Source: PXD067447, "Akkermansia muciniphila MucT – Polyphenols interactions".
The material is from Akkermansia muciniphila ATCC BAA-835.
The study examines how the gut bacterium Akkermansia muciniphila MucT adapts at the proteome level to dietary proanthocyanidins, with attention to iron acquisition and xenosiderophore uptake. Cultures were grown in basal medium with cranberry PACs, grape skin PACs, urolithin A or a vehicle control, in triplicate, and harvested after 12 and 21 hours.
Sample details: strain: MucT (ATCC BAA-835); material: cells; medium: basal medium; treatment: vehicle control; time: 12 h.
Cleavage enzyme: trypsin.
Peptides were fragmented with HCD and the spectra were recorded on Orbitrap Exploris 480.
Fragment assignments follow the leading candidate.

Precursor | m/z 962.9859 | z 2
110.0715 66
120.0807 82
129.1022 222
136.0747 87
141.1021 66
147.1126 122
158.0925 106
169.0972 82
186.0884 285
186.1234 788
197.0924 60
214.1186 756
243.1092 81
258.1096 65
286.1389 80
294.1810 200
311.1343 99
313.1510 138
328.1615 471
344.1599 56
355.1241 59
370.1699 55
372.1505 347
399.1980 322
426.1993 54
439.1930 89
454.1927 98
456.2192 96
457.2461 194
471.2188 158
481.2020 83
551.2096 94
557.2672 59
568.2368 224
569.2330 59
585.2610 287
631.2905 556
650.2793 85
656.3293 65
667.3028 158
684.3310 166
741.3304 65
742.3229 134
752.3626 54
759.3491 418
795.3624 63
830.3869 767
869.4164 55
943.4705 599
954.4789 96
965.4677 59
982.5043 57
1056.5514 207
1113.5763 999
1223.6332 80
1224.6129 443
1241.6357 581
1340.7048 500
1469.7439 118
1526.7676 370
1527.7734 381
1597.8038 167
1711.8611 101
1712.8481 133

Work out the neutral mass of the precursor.
1923.957 Da, calculated as (m/z − 1.00728) × 2.

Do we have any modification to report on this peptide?
Yes. Modification entry: propionamide on C14.

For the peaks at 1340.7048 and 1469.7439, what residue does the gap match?
With a residue mass of 129.0426, glutamate (E) matches the gap of 129.0391.

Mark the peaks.
147.1126 is y1 +K, 294.1810 is y2 +F, 457.2461 is y3 +Y, 631.2905 is y4 +C(+71.04), 759.3491 is y5 +Q, 830.3869 is y6 +A, 943.4705 is y7 +L, 1056.5514 is y8 +L, 1113.5763 is y9 +G, 1241.6357 is y10 +Q, 1340.7048 is y11 +V, 1469.7439 is y12 +E, 1526.7676 is y13 +G, 1597.8038 is y14 +A, 1711.8611 is y15 +N, 214.1186 is b2 +NV, 328.1615 is b3 +N, 399.1980 is b4 +A, 456.2192 is b5 +G, 585.2610 is b6 +E, 684.3310 is b7 +V, 869.4164 is b9 +QG, 982.5043 is b10 +L, 129.1022 is y1-H2O, 742.3229 is y5-NH3, 1224.6129 is y10-NH3, 197.0924 is b2-NH3, 311.1343 is b3-NH3, 439.1930 is b5-NH3, 568.2368 is b6-NH3, 667.3028 is b7-NH3, 795.3624 is b8-NH3, 965.4677 is b10-NH3, 186.1234 is a2, 557.2672 is a6, 158.0925 is internal-NA-CO, 186.0884 is internal-NA, 243.1092 is internal-NAG, 258.1096 is internal-AGE, 286.1389 is internal-GEV, 372.1505 is internal-NAGE, 120.0807 is F immonium, 136.0747 is Y immonium, 1527.7734 is y13 M+1

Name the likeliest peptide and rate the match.
NVNAGEVQGLLAQC(+71.04)YFK - 90%

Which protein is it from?
Tetratricopeptide TPR_2 repeat protein (Amuc_0544, B2UP12), residues 153 to 169.

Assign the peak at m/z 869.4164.
m/z 869.4164 is due to b9, that is, the first 9 residues (NVNAGEVQG), charge 1+.